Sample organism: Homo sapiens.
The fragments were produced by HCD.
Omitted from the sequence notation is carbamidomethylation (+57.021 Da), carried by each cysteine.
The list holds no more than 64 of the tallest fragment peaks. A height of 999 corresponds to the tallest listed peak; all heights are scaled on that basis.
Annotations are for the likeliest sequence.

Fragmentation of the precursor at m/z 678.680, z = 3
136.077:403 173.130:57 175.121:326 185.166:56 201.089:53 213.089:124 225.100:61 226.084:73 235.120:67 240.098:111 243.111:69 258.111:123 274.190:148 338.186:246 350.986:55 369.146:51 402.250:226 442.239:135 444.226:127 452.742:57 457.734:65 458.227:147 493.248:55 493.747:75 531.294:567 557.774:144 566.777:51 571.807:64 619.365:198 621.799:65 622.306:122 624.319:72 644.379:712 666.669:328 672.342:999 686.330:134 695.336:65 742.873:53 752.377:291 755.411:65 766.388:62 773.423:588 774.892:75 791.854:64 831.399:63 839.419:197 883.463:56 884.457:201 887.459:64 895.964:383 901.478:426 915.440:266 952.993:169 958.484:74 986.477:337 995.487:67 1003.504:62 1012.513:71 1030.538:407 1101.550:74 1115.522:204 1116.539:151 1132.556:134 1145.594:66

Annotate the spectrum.
immonium Y 136.077
y1 175.121
int. AE 201.089
int. EQ-H2O 240.098
int. EQ 258.111
y2 274.190
y3 402.250
y7-H2O(2+) 442.239
y4 531.294
y5 644.379
b12(2+) 752.377
y6-H2O 755.411
y12-NH3(2+) 766.388
y6 773.423
y12(2+) 774.892
y7-H2O 883.463
y7-NH3 884.457
y14-H2O(2+) 887.459
y7 901.478
y8-H2O 1012.513
y8 1030.538
y9 1101.550
b9-NH3 1116.539

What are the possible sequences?
1. ELSRRQYAEQELEQVR: 90%